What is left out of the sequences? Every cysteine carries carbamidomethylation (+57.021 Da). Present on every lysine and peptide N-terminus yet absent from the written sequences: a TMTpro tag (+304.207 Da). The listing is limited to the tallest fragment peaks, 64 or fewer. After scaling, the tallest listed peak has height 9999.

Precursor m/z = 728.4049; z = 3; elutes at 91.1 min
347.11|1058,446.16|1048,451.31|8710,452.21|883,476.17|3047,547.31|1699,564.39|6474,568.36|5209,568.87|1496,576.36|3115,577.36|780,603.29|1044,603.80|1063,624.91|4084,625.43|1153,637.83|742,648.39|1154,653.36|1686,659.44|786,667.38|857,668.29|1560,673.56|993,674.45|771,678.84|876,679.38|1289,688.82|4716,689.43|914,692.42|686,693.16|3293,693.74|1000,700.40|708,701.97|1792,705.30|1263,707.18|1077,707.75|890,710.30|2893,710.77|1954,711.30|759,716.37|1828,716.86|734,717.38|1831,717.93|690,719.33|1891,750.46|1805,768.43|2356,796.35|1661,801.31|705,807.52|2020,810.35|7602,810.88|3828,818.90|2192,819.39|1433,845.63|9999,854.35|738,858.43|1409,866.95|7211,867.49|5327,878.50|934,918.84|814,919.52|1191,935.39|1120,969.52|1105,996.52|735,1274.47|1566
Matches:
1. DGVPSPGEYVAGWIK: 99%
PTMs: only the fixed ones
Elemental formula: C89[13C]14H157N19[15N]4O28
Error: +0.4 ppm
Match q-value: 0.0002
Observed mass: 2182.193 Da
Residues whose order the peaks leave open: D1-G2, P4-Y9
Peak identities:
  451.31 y1
  452.21 y1 iso1
  564.39 y2
  576.36 b3
  577.36 b3 iso1
  603.80 b9^2
  653.36 b10^2
  688.82 b11^2
  717.38 b12^2
  750.46 y3
  801.31 b13-18^2
  807.52 y4
  810.35 b13^2
  854.35 y13^2
  866.95 b14^2
  878.50 y5

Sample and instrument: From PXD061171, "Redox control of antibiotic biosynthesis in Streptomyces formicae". Sample from Streptomyces formicae. Conditions of this sample: material: whole-cell biomass; medium: SFM agar; time: 5 days growth. Protease for the digest: trypsin. Fragmentation was carried out by CID, with Orbitrap Eclipse as the instrument. Fragment m/z values are accurate only to about 0.5.